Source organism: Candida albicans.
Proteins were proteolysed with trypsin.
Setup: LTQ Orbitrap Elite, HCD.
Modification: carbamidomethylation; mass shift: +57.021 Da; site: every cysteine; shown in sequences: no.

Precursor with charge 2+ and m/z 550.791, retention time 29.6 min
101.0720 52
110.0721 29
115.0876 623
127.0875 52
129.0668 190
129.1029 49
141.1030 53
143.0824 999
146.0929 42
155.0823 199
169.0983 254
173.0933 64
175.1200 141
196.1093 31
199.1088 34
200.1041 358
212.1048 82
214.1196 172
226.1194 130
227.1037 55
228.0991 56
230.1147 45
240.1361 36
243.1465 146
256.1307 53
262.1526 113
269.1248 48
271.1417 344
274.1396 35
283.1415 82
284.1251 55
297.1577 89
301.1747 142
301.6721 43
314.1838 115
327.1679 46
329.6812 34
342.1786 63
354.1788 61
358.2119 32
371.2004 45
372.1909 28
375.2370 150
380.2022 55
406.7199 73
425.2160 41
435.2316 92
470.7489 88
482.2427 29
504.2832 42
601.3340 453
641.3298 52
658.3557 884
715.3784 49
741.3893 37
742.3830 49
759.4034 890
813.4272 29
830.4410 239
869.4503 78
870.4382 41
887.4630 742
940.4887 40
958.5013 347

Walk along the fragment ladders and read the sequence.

The precursor m/z of 550.791 at charge 2+ translates to a neutral mass of 1099.567 Da.

y series, read from the C-terminus, beginning at water plus a proton (19.018):
y1 175.1200: +156.1022 = R
y2 262.1526: +87.0326 = S
y3 375.2370: +113.0844 = L/I
y4 504.2832: +129.0462 = E
y5 601.3340: +97.0508 = P
y6 658.3557: +57.0217 = G
y7 759.4034: +101.0477 = T
y8 830.4410: +71.0376 = A
y9 887.4630: +57.0220 = G
y10 958.5013: +71.0383 = A
Intact peptide (MH+) less the final y ion: 142.07 = tentatively A + A

b ladder (N-terminus first), start = proton (1.007):
b2 143.0824: +142.0751 = tentatively A + A
b3 214.1196: +71.0372 = A
b4 271.1417: +57.0221 = G
b5 342.1786: +71.0369 = A

Together the steps give (142.0751 Da)AGATGPELSR, with each open stretch written as its mass. Each L may be isoleucine.

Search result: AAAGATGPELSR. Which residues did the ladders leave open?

Gap 142.0751 -> AA (142.074)
The whole peptide comes to 1099.562 Da, against 1099.567 measured.

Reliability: almost certain, 99%
Peak assignments: 101.07 = AG-CO internal | 115.09 = a2 | 127.09 = GP-CO internal | 129.07 = AG internal | 143.08 = b2 | 155.08 = GP internal | 173.09 = AT internal | 175.12 = y1 | 196.11 = b3-H2O | 199.11 = PE-CO internal | 200.10 = AAG internal | 212.10 = GAT-H2O internal | 214.12 = b3 | 227.10 = PE internal | 230.11 = GAT internal | 243.15 = a4 | 256.13 = TGP internal | 262.15 = y2 | 271.14 = b4 | 284.13 = GPE internal | 314.18 = a5 | 327.17 = ATGP internal | 329.68 = y6++ | 342.18 = b5 | 358.21 = y3-NH3 | 371.20 = y7-H2O++ | 375.24 = y3 | 380.20 = y7++ | 406.72 = y8-H2O++ | 425.22 = b6-H2O | 435.23 = y9-H2O++ | 470.75 = y10-H2O++ | 482.24 = b7-H2O | 504.28 = y4 | 601.33 = y5 | 641.33 = y6-NH3 | 658.36 = y6 | 741.39 = y7-H2O | 742.38 = y7-NH3 | 759.40 = y7 | 830.44 = y8 | 869.45 = y9-H2O | 870.44 = y9-NH3 | 887.46 = y9 | 940.49 = y10-H2O | 958.50 = y10